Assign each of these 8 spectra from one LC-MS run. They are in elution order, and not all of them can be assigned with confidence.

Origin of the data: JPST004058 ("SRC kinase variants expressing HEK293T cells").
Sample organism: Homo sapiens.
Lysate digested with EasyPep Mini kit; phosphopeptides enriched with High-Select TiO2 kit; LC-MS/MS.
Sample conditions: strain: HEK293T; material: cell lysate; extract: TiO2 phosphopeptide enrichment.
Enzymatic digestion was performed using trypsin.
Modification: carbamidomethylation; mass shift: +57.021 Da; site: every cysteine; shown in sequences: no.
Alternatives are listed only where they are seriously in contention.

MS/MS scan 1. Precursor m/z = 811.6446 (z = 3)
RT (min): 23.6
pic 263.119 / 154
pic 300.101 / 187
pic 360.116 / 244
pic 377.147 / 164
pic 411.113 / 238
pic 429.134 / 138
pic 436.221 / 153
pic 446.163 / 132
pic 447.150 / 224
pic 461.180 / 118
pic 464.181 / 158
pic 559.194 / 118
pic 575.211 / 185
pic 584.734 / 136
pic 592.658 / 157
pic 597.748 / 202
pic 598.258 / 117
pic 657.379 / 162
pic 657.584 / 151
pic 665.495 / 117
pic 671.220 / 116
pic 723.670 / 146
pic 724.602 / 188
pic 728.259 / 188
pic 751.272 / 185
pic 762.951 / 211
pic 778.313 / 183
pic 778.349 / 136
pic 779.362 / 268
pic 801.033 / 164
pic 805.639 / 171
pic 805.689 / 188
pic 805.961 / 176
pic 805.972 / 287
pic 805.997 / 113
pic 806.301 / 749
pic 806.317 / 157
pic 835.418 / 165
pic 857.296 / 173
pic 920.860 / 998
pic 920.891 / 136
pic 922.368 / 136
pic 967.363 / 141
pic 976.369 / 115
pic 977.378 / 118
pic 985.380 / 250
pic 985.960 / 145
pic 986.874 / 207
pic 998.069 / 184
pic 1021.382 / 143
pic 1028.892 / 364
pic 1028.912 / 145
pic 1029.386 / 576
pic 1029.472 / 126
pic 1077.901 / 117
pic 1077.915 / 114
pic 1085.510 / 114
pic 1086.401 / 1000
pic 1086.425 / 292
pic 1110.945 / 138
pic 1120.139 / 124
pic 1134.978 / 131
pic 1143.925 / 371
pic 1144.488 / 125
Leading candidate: FNDSEGDDTEETEDY(+79.97)RQFR
Chance of being right: 0.90
Identified fragments:
pic 263.119 / 154 n/a
pic 300.101 / 187 n/a
pic 360.116 / 244 b3-NH3
pic 377.147 / 164 b3
pic 411.113 / 238 n/a
pic 429.134 / 138 n/a
pic 436.221 / 153 n/a
pic 446.163 / 132 b4-H2O
pic 447.150 / 224 b4-NH3
pic 461.180 / 118 n/a
pic 464.181 / 158 b4
pic 559.194 / 118 n/a
pic 575.211 / 185 b5-H2O
pic 584.734 / 136 n/a
pic 592.658 / 157 n/a
pic 597.748 / 202 y8^2
pic 598.258 / 117 n/a
pic 657.379 / 162 n/a
pic 657.584 / 151 n/a
pic 665.495 / 117 n/a
pic 671.220 / 116 n/a
pic 723.670 / 146 n/a
pic 724.602 / 188 n/a
pic 728.259 / 188 n/a
pic 751.272 / 185 n/a
pic 762.951 / 211 n/a
pic 778.313 / 183 n/a
pic 778.349 / 136 n/a
pic 779.362 / 268 n/a
pic 801.033 / 164 n/a
pic 805.639 / 171 precursor-H2O^3
pic 805.689 / 188 n/a
pic 805.961 / 176 n/a
pic 805.972 / 287 precursor-NH3^3
pic 805.997 / 113 n/a
pic 806.301 / 749 precursor-NH3^3 M+1
pic 806.317 / 157 n/a
pic 835.418 / 165 n/a
pic 857.296 / 173 n/a
pic 920.860 / 998 y14^2
pic 920.891 / 136 n/a
pic 922.368 / 136 n/a
pic 967.363 / 141 n/a
pic 976.369 / 115 y15-H2O^2
pic 977.378 / 118 n/a
pic 985.380 / 250 y15^2
pic 985.960 / 145 n/a
pic 986.874 / 207 n/a
pic 998.069 / 184 n/a
pic 1021.382 / 143 n/a
pic 1028.892 / 364 y16^2
pic 1028.912 / 145 n/a
pic 1029.386 / 576 y16^2 M+1
pic 1029.472 / 126 n/a
pic 1077.901 / 117 y17-NH3^2
pic 1077.915 / 114 n/a
pic 1085.510 / 114 n/a
pic 1086.401 / 1000 y17^2
pic 1086.425 / 292 n/a
pic 1110.945 / 138 n/a
pic 1120.139 / 124 n/a
pic 1134.978 / 131 n/a
pic 1143.925 / 371 n/a
pic 1144.488 / 125 n/a

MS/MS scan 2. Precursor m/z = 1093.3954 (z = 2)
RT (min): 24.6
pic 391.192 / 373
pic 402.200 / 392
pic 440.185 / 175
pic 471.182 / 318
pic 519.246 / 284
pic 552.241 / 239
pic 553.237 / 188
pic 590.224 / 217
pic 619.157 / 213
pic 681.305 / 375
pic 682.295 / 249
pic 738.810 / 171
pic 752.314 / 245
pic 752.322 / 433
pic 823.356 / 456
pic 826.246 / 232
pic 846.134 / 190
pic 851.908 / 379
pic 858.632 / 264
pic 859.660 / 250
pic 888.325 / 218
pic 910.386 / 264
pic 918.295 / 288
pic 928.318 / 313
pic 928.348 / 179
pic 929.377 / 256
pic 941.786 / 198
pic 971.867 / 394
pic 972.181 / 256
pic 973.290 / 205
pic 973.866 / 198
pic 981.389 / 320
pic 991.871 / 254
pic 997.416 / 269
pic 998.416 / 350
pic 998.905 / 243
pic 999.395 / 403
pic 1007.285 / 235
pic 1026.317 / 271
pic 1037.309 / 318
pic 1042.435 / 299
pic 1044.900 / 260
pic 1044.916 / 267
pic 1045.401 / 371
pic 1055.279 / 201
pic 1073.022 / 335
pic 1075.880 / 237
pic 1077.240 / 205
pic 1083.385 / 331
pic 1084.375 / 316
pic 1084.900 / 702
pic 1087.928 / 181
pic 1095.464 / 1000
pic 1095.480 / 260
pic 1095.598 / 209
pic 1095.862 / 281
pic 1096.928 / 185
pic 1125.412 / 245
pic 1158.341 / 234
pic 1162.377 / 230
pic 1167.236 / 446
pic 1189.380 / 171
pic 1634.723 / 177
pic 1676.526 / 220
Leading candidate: ENSVCSDTS(+79.97)ESSAAEFDDR
Chance of being right: 0.35
Close rivals: ENSVCS(+79.97)DTSESSAAEFDDR [0.25]; ENSVCSDT(+79.97)SESSAAEFDDR [0.25]
Identified fragments, taking the likeliest candidate:
pic 391.192 / 373 n/a
pic 402.200 / 392 n/a
pic 440.185 / 175 n/a
pic 471.182 / 318 n/a
pic 519.246 / 284 n/a
pic 552.241 / 239 y4
pic 553.237 / 188 n/a
pic 590.224 / 217 b5
pic 619.157 / 213 n/a
pic 681.305 / 375 n/a
pic 682.295 / 249 n/a
pic 738.810 / 171 n/a
pic 752.314 / 245 n/a
pic 752.322 / 433 y6
pic 823.356 / 456 y7
pic 826.246 / 232 n/a
pic 846.134 / 190 n/a
pic 851.908 / 379 n/a
pic 858.632 / 264 n/a
pic 859.660 / 250 n/a
pic 888.325 / 218 n/a
pic 910.386 / 264 y8
pic 918.295 / 288 n/a
pic 928.318 / 313 n/a
pic 928.348 / 179 y16^2
pic 929.377 / 256 n/a
pic 941.786 / 198 n/a
pic 971.867 / 394 y17^2
pic 972.181 / 256 n/a
pic 973.290 / 205 n/a
pic 973.866 / 198 n/a
pic 981.389 / 320 n/a
pic 991.871 / 254 n/a
pic 997.416 / 269 y9
pic 998.416 / 350 n/a
pic 998.905 / 243 n/a
pic 999.395 / 403 n/a
pic 1007.285 / 235 n/a
pic 1026.317 / 271 n/a
pic 1037.309 / 318 n/a
pic 1042.435 / 299 n/a
pic 1044.900 / 260 n/a
pic 1044.916 / 267 n/a
pic 1045.401 / 371 n/a
pic 1055.279 / 201 n/a
pic 1073.022 / 335 n/a
pic 1075.880 / 237 n/a
pic 1077.240 / 205 n/a
pic 1083.385 / 331 n/a
pic 1084.375 / 316 precursor-H2O^2
pic 1084.900 / 702 precursor-NH3^2
pic 1087.928 / 181 n/a
pic 1095.464 / 1000 n/a
pic 1095.480 / 260 n/a
pic 1095.598 / 209 n/a
pic 1095.862 / 281 n/a
pic 1096.928 / 185 n/a
pic 1125.412 / 245 n/a
pic 1158.341 / 234 n/a
pic 1162.377 / 230 n/a
pic 1167.236 / 446 n/a
pic 1189.380 / 171 b10
pic 1634.723 / 177 n/a
pic 1676.526 / 220 n/a

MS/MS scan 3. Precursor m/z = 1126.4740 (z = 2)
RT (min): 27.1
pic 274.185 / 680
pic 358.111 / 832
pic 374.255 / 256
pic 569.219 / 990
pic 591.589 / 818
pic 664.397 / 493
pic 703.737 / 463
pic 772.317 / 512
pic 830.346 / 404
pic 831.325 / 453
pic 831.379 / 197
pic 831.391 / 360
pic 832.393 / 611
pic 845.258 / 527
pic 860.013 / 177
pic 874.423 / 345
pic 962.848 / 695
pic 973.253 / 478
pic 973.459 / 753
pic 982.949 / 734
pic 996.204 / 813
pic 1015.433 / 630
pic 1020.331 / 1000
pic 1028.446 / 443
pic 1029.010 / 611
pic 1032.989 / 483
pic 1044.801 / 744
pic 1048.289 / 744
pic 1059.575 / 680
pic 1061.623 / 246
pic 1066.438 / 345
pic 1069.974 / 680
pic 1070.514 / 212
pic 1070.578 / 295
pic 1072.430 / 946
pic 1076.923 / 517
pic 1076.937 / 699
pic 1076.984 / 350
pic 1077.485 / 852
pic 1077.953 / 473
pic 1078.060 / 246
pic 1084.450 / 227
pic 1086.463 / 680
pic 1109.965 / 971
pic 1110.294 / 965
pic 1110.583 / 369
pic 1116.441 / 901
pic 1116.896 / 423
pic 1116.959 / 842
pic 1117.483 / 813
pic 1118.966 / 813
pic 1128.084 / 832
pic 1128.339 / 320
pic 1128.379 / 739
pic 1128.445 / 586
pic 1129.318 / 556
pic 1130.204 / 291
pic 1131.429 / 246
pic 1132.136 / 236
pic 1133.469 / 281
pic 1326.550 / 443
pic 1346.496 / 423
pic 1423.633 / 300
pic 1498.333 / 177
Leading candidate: GDDLGAQDGVS(+79.97)SPAAS(+79.97)PGHVVR
Chance of being right: 0.85
Close rivals: GDDLGAQDGVSS(+79.97)PAAS(+79.97)PGHVVR [0.05]
Identified fragments, taking the likeliest candidate:
pic 274.185 / 680 y2
pic 358.111 / 832 n/a
pic 374.255 / 256 n/a
pic 569.219 / 990 n/a
pic 591.589 / 818 n/a
pic 664.397 / 493 y6
pic 703.737 / 463 n/a
pic 772.317 / 512 b8
pic 830.346 / 404 n/a
pic 831.325 / 453 n/a
pic 831.379 / 197 n/a
pic 831.391 / 360 y7
pic 832.393 / 611 n/a
pic 845.258 / 527 n/a
pic 860.013 / 177 n/a
pic 874.423 / 345 n/a
pic 962.848 / 695 n/a
pic 973.253 / 478 n/a
pic 973.459 / 753 y9
pic 982.949 / 734 y19^2
pic 996.204 / 813 n/a
pic 1015.433 / 630 n/a
pic 1020.331 / 1000 n/a
pic 1028.446 / 443 n/a
pic 1029.010 / 611 n/a
pic 1032.989 / 483 n/a
pic 1044.801 / 744 n/a
pic 1048.289 / 744 n/a
pic 1059.575 / 680 y11-H3PO4
pic 1061.623 / 246 n/a
pic 1066.438 / 345 n/a
pic 1069.974 / 680 n/a
pic 1070.514 / 212 y10
pic 1070.578 / 295 n/a
pic 1072.430 / 946 n/a
pic 1076.923 / 517 n/a
pic 1076.937 / 699 n/a
pic 1076.984 / 350 n/a
pic 1077.485 / 852 precursor-H3PO4^2
pic 1077.953 / 473 n/a
pic 1078.060 / 246 n/a
pic 1084.450 / 227 b12-H3PO4
pic 1086.463 / 680 n/a
pic 1109.965 / 971 n/a
pic 1110.294 / 965 n/a
pic 1110.583 / 369 n/a
pic 1116.441 / 901 n/a
pic 1116.896 / 423 n/a
pic 1116.959 / 842 n/a
pic 1117.483 / 813 precursor-H2O^2
pic 1118.966 / 813 n/a
pic 1128.084 / 832 n/a
pic 1128.339 / 320 n/a
pic 1128.379 / 739 n/a
pic 1128.445 / 586 n/a
pic 1129.318 / 556 n/a
pic 1130.204 / 291 n/a
pic 1131.429 / 246 n/a
pic 1132.136 / 236 n/a
pic 1133.469 / 281 n/a
pic 1326.550 / 443 n/a
pic 1346.496 / 423 n/a
pic 1423.633 / 300 y13
pic 1498.333 / 177 n/a

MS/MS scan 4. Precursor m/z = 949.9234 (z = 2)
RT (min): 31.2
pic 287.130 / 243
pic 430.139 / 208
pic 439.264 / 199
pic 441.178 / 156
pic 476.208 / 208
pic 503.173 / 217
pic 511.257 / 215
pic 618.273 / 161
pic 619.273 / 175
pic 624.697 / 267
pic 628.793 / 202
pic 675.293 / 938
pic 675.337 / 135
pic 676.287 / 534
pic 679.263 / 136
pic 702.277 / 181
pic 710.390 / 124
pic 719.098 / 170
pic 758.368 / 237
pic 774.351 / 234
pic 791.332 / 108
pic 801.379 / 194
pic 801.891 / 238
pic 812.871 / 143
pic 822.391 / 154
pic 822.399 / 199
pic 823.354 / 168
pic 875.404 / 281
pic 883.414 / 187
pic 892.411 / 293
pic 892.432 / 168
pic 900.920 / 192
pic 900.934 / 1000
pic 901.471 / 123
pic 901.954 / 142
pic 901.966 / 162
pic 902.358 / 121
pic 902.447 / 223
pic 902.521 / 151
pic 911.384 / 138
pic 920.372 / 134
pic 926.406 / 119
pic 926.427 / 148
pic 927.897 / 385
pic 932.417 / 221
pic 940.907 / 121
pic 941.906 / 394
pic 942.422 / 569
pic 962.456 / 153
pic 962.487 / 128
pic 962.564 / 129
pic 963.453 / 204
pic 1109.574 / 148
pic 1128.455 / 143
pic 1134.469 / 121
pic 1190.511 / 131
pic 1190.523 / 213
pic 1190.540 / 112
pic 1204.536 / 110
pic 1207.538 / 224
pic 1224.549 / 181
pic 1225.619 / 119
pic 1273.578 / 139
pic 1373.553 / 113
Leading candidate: QASQLS(+79.97)LESTVGPCGER
Chance of being right: 0.98
Identified fragments:
pic 287.130 / 243 b3
pic 430.139 / 208 n/a
pic 439.264 / 199 n/a
pic 441.178 / 156 n/a
pic 476.208 / 208 n/a
pic 503.173 / 217 n/a
pic 511.257 / 215 b5-NH3
pic 618.273 / 161 y5
pic 619.273 / 175 n/a
pic 624.697 / 267 n/a
pic 628.793 / 202 n/a
pic 675.293 / 938 y6
pic 675.337 / 135 n/a
pic 676.287 / 534 n/a
pic 679.263 / 136 n/a
pic 702.277 / 181 n/a
pic 710.390 / 124 b7-H3PO4
pic 719.098 / 170 n/a
pic 758.368 / 237 n/a
pic 774.351 / 234 y7
pic 791.332 / 108 b7-NH3
pic 801.379 / 194 y15-H3PO4^2
pic 801.891 / 238 n/a
pic 812.871 / 143 n/a
pic 822.391 / 154 n/a
pic 822.399 / 199 n/a
pic 823.354 / 168 n/a
pic 875.404 / 281 y8
pic 883.414 / 187 n/a
pic 892.411 / 293 n/a
pic 892.432 / 168 n/a
pic 900.920 / 192 n/a
pic 900.934 / 1000 precursor-H3PO4^2
pic 901.471 / 123 n/a
pic 901.954 / 142 n/a
pic 901.966 / 162 n/a
pic 902.358 / 121 n/a
pic 902.447 / 223 n/a
pic 902.521 / 151 n/a
pic 911.384 / 138 n/a
pic 920.372 / 134 b8-NH3
pic 926.406 / 119 n/a
pic 926.427 / 148 n/a
pic 927.897 / 385 n/a
pic 932.417 / 221 n/a
pic 940.907 / 121 precursor-H2O^2
pic 941.906 / 394 n/a
pic 942.422 / 569 n/a
pic 962.456 / 153 n/a
pic 962.487 / 128 n/a
pic 962.564 / 129 n/a
pic 963.453 / 204 n/a
pic 1109.574 / 148 n/a
pic 1128.455 / 143 n/a
pic 1134.469 / 121 n/a
pic 1190.511 / 131 n/a
pic 1190.523 / 213 n/a
pic 1190.540 / 112 n/a
pic 1204.536 / 110 n/a
pic 1207.538 / 224 b11-NH3
pic 1224.549 / 181 b11
pic 1225.619 / 119 n/a
pic 1273.578 / 139 y12-H3PO4
pic 1373.553 / 113 n/a

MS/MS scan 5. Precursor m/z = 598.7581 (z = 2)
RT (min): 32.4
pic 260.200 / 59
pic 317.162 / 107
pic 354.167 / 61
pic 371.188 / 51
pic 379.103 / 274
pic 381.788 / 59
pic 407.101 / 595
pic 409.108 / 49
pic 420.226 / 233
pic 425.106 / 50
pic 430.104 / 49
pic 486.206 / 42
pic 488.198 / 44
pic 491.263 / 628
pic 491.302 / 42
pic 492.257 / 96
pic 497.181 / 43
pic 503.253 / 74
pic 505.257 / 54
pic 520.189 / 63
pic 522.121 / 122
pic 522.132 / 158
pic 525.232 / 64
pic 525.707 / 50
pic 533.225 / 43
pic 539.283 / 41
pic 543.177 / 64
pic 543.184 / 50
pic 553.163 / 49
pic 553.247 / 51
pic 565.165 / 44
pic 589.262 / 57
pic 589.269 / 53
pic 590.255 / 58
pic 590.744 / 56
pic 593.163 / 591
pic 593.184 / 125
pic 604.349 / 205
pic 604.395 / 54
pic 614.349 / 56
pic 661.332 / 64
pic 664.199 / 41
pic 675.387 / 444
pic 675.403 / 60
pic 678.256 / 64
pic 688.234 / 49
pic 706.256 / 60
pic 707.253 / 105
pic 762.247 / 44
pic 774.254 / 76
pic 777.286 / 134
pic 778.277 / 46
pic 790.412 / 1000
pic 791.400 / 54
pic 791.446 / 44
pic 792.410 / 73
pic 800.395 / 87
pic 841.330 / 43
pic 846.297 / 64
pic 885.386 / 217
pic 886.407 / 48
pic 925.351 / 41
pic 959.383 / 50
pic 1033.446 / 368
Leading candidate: Y(+79.97)YDAIACLK
Chance of being right: 0.70
Close rivals: YY(+79.97)DAIACLK [0.25]
Identified fragments, taking the likeliest candidate:
pic 260.200 / 59 y2
pic 317.162 / 107 n/a
pic 354.167 / 61 n/a
pic 371.188 / 51 n/a
pic 379.103 / 274 a2
pic 381.788 / 59 n/a
pic 407.101 / 595 b2
pic 409.108 / 49 n/a
pic 420.226 / 233 y3
pic 425.106 / 50 n/a
pic 430.104 / 49 n/a
pic 486.206 / 42 n/a
pic 488.198 / 44 n/a
pic 491.263 / 628 y4
pic 491.302 / 42 n/a
pic 492.257 / 96 n/a
pic 497.181 / 43 n/a
pic 503.253 / 74 n/a
pic 505.257 / 54 n/a
pic 520.189 / 63 n/a
pic 522.121 / 122 n/a
pic 522.132 / 158 b3
pic 525.232 / 64 n/a
pic 525.707 / 50 n/a
pic 533.225 / 43 n/a
pic 539.283 / 41 n/a
pic 543.177 / 64 n/a
pic 543.184 / 50 n/a
pic 553.163 / 49 n/a
pic 553.247 / 51 n/a
pic 565.165 / 44 n/a
pic 589.262 / 57 n/a
pic 589.269 / 53 n/a
pic 590.255 / 58 precursor-NH3^2
pic 590.744 / 56 n/a
pic 593.163 / 591 b4
pic 593.184 / 125 n/a
pic 604.349 / 205 y5
pic 604.395 / 54 n/a
pic 614.349 / 56 n/a
pic 661.332 / 64 n/a
pic 664.199 / 41 n/a
pic 675.387 / 444 y6
pic 675.403 / 60 n/a
pic 678.256 / 64 a5
pic 688.234 / 49 b5-H2O
pic 706.256 / 60 b5
pic 707.253 / 105 n/a
pic 762.247 / 44 n/a
pic 774.254 / 76 n/a
pic 777.286 / 134 b6
pic 778.277 / 46 n/a
pic 790.412 / 1000 y7
pic 791.400 / 54 n/a
pic 791.446 / 44 n/a
pic 792.410 / 73 n/a
pic 800.395 / 87 n/a
pic 841.330 / 43 n/a
pic 846.297 / 64 n/a
pic 885.386 / 217 n/a
pic 886.407 / 48 n/a
pic 925.351 / 41 n/a
pic 959.383 / 50 n/a
pic 1033.446 / 368 n/a

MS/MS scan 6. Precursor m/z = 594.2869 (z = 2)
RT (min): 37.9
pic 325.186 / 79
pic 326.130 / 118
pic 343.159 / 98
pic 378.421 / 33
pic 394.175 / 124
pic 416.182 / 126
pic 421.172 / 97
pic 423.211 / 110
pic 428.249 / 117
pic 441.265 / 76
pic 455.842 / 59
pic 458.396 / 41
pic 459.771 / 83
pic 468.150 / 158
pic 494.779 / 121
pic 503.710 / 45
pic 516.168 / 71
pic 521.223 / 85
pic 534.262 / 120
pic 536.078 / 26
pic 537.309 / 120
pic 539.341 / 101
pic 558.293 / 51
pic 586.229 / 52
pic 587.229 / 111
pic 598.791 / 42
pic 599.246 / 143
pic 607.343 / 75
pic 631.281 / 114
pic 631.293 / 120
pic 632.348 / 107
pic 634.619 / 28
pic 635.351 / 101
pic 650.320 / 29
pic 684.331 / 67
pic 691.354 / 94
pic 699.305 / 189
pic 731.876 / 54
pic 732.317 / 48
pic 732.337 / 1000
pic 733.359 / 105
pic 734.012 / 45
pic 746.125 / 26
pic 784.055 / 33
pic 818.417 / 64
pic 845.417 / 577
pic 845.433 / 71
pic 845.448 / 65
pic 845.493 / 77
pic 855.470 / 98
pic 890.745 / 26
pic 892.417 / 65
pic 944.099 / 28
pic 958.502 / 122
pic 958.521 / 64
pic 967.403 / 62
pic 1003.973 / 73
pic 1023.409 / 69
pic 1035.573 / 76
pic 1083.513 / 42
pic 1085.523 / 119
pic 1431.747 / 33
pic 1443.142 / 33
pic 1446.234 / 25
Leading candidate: NDLITY(+79.97)LQK
Chance of being right: 0.95
Identified fragments:
pic 325.186 / 79 n/a
pic 326.130 / 118 b3-NH3
pic 343.159 / 98 b3
pic 378.421 / 33 n/a
pic 394.175 / 124 n/a
pic 416.182 / 126 n/a
pic 421.172 / 97 n/a
pic 423.211 / 110 y6^2
pic 428.249 / 117 n/a
pic 441.265 / 76 n/a
pic 455.842 / 59 n/a
pic 458.396 / 41 n/a
pic 459.771 / 83 n/a
pic 468.150 / 158 n/a
pic 494.779 / 121 n/a
pic 503.710 / 45 n/a
pic 516.168 / 71 n/a
pic 521.223 / 85 n/a
pic 534.262 / 120 n/a
pic 536.078 / 26 n/a
pic 537.309 / 120 n/a
pic 539.341 / 101 n/a
pic 558.293 / 51 n/a
pic 586.229 / 52 int(TY(+79.97)LQ)
pic 587.229 / 111 n/a
pic 598.791 / 42 n/a
pic 599.246 / 143 n/a
pic 607.343 / 75 n/a
pic 631.281 / 114 y4
pic 631.293 / 120 n/a
pic 632.348 / 107 n/a
pic 634.619 / 28 n/a
pic 635.351 / 101 n/a
pic 650.320 / 29 n/a
pic 684.331 / 67 n/a
pic 691.354 / 94 n/a
pic 699.305 / 189 n/a
pic 731.876 / 54 n/a
pic 732.317 / 48 n/a
pic 732.337 / 1000 y5
pic 733.359 / 105 n/a
pic 734.012 / 45 n/a
pic 746.125 / 26 n/a
pic 784.055 / 33 n/a
pic 818.417 / 64 n/a
pic 845.417 / 577 y6
pic 845.433 / 71 n/a
pic 845.448 / 65 n/a
pic 845.493 / 77 n/a
pic 855.470 / 98 n/a
pic 890.745 / 26 n/a
pic 892.417 / 65 n/a
pic 944.099 / 28 n/a
pic 958.502 / 122 y7
pic 958.521 / 64 n/a
pic 967.403 / 62 n/a
pic 1003.973 / 73 n/a
pic 1023.409 / 69 n/a
pic 1035.573 / 76 n/a
pic 1083.513 / 42 n/a
pic 1085.523 / 119 n/a
pic 1431.747 / 33 n/a
pic 1443.142 / 33 n/a
pic 1446.234 / 25 n/a

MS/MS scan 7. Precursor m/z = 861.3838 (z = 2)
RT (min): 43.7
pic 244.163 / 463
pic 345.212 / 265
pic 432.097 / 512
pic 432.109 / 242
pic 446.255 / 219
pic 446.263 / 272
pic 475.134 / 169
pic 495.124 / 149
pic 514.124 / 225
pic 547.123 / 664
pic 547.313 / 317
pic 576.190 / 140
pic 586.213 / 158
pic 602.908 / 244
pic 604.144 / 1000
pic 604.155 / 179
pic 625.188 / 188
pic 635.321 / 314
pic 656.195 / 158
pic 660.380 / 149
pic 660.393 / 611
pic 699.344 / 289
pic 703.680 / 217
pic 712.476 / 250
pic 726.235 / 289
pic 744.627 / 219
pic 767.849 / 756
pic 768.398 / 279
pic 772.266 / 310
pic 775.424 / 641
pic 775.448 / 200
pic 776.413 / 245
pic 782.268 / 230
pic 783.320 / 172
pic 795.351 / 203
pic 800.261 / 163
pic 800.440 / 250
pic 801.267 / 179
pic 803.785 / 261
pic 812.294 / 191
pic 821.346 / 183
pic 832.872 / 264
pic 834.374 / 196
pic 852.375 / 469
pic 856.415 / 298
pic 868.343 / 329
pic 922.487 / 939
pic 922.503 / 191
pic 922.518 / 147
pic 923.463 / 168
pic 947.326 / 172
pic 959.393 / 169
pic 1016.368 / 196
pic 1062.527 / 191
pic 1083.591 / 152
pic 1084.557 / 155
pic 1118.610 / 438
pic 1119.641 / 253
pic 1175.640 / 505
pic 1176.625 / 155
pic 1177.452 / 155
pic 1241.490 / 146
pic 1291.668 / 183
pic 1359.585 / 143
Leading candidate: GMY(+79.97)DGPVFDLTTTPK
Chance of being right: 0.99
Identified fragments:
pic 244.163 / 463 y2
pic 345.212 / 265 y3
pic 432.097 / 512 b3
pic 432.109 / 242 n/a
pic 446.255 / 219 n/a
pic 446.263 / 272 y4
pic 475.134 / 169 n/a
pic 495.124 / 149 n/a
pic 514.124 / 225 n/a
pic 547.123 / 664 b4
pic 547.313 / 317 y5
pic 576.190 / 140 n/a
pic 586.213 / 158 n/a
pic 602.908 / 244 n/a
pic 604.144 / 1000 b5
pic 604.155 / 179 n/a
pic 625.188 / 188 n/a
pic 635.321 / 314 n/a
pic 656.195 / 158 n/a
pic 660.380 / 149 n/a
pic 660.393 / 611 y6
pic 699.344 / 289 n/a
pic 703.680 / 217 n/a
pic 712.476 / 250 n/a
pic 726.235 / 289 n/a
pic 744.627 / 219 n/a
pic 767.849 / 756 n/a
pic 768.398 / 279 n/a
pic 772.266 / 310 n/a
pic 775.424 / 641 y7
pic 775.448 / 200 n/a
pic 776.413 / 245 n/a
pic 782.268 / 230 b7-H2O
pic 783.320 / 172 n/a
pic 795.351 / 203 n/a
pic 800.261 / 163 b7
pic 800.440 / 250 n/a
pic 801.267 / 179 n/a
pic 803.785 / 261 n/a
pic 812.294 / 191 n/a
pic 821.346 / 183 n/a
pic 832.872 / 264 y14^2
pic 834.374 / 196 n/a
pic 852.375 / 469 precursor-H2O^2
pic 856.415 / 298 n/a
pic 868.343 / 329 n/a
pic 922.487 / 939 y8
pic 922.503 / 191 n/a
pic 922.518 / 147 n/a
pic 923.463 / 168 n/a
pic 947.326 / 172 b8
pic 959.393 / 169 n/a
pic 1016.368 / 196 n/a
pic 1062.527 / 191 n/a
pic 1083.591 / 152 n/a
pic 1084.557 / 155 n/a
pic 1118.610 / 438 y10
pic 1119.641 / 253 n/a
pic 1175.640 / 505 y11
pic 1176.625 / 155 n/a
pic 1177.452 / 155 n/a
pic 1241.490 / 146 n/a
pic 1291.668 / 183 n/a
pic 1359.585 / 143 n/a

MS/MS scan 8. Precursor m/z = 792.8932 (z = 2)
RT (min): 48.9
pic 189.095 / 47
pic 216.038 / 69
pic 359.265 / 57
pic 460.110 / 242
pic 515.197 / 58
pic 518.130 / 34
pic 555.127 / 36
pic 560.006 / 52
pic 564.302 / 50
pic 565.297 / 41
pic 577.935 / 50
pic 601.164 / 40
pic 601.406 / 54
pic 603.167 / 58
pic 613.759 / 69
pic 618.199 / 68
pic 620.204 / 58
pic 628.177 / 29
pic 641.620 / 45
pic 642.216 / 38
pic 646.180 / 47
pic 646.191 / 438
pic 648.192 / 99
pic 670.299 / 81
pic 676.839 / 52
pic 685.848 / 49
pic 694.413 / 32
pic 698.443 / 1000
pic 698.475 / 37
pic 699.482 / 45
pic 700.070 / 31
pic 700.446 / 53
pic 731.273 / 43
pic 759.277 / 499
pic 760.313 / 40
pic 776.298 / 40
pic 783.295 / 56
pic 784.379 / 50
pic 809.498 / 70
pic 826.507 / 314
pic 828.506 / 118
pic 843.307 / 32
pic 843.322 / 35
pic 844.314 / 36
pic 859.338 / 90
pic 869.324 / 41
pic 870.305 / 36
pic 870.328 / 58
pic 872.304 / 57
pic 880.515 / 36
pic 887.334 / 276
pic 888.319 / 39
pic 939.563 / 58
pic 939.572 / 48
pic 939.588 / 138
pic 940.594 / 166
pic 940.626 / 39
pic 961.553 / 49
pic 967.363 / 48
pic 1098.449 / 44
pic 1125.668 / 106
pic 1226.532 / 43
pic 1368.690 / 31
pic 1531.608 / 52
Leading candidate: TDY(+79.97)WLQPEIIVK
Chance of being right: 0.99
Identified fragments:
pic 189.095 / 47 n/a
pic 216.038 / 69 n/a
pic 359.265 / 57 y3
pic 460.110 / 242 b3
pic 515.197 / 58 n/a
pic 518.130 / 34 n/a
pic 555.127 / 36 n/a
pic 560.006 / 52 n/a
pic 564.302 / 50 n/a
pic 565.297 / 41 n/a
pic 577.935 / 50 n/a
pic 601.164 / 40 n/a
pic 601.406 / 54 n/a
pic 603.167 / 58 n/a
pic 613.759 / 69 n/a
pic 618.199 / 68 a4
pic 620.204 / 58 n/a
pic 628.177 / 29 b4-H2O
pic 641.620 / 45 n/a
pic 642.216 / 38 n/a
pic 646.180 / 47 n/a
pic 646.191 / 438 b4
pic 648.192 / 99 n/a
pic 670.299 / 81 n/a
pic 676.839 / 52 n/a
pic 685.848 / 49 n/a
pic 694.413 / 32 n/a
pic 698.443 / 1000 y6
pic 698.475 / 37 n/a
pic 699.482 / 45 n/a
pic 700.070 / 31 n/a
pic 700.446 / 53 n/a
pic 731.273 / 43 n/a
pic 759.277 / 499 b5
pic 760.313 / 40 n/a
pic 776.298 / 40 n/a
pic 783.295 / 56 n/a
pic 784.379 / 50 precursor-NH3^2
pic 809.498 / 70 n/a
pic 826.507 / 314 y7
pic 828.506 / 118 n/a
pic 843.307 / 32 n/a
pic 843.322 / 35 n/a
pic 844.314 / 36 n/a
pic 859.338 / 90 a6
pic 869.324 / 41 b6-H2O
pic 870.305 / 36 b6-NH3
pic 870.328 / 58 n/a
pic 872.304 / 57 n/a
pic 880.515 / 36 n/a
pic 887.334 / 276 b6
pic 888.319 / 39 n/a
pic 939.563 / 58 n/a
pic 939.572 / 48 n/a
pic 939.588 / 138 y8
pic 940.594 / 166 n/a
pic 940.626 / 39 n/a
pic 961.553 / 49 n/a
pic 967.363 / 48 b7-NH3
pic 1098.449 / 44 n/a
pic 1125.668 / 106 y9
pic 1226.532 / 43 b9
pic 1368.690 / 31 y10
pic 1531.608 / 52 n/a